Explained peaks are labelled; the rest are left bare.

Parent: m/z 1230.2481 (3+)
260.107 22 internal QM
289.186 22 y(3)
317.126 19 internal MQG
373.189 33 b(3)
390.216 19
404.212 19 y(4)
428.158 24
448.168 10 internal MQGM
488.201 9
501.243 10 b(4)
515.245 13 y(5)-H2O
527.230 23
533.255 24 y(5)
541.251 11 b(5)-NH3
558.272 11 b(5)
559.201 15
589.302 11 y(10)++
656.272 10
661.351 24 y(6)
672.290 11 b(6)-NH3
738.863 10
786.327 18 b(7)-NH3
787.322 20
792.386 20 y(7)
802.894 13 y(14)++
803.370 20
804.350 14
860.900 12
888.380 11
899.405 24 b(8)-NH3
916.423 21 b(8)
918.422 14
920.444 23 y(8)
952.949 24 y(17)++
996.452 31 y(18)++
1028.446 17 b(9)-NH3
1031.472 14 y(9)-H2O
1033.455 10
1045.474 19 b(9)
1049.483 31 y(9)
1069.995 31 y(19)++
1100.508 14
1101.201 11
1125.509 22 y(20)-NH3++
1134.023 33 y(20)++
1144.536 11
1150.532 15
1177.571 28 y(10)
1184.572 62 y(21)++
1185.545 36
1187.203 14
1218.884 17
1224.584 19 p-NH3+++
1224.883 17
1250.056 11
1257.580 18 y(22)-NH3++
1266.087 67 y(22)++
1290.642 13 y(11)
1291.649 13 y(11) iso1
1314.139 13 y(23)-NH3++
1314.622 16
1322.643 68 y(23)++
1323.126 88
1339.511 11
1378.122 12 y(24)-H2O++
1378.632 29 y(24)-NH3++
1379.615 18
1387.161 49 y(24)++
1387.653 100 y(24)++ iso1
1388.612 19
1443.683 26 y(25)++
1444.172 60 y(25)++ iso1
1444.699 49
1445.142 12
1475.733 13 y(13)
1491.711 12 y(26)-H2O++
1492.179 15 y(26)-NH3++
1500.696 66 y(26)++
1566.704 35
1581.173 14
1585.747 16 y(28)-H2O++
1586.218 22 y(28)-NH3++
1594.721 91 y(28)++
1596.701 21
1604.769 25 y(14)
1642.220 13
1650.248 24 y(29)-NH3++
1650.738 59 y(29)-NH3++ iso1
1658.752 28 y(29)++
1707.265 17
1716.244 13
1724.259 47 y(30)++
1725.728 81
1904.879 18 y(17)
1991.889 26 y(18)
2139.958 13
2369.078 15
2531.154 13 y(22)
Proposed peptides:
* LQMQGMNLELYTQFSGQDENALKEQMKEDAAK - 99%
Mods: none; Chemical formula: C156H250N42O55S3; Precursor mass error: +0.2 ppm; Intensity explained: 67%; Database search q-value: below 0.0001; Protein: Trigger factor (tig, A0ABM5LZT8); Protein positions: 324-355; Order taken from the database: L1-Q2, G16-D18, N20-A21, A30-K32

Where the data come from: The sample derives from Bacillus atrophaeus ATCC 9372. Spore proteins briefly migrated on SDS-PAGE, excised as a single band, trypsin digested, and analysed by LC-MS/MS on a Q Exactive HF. Experimental condition: strain: ATCC 9372; material: spores; extract: SDS-PAGE single band, trypsin digest. Digested with trypsin. MS used: Q Exactive HF.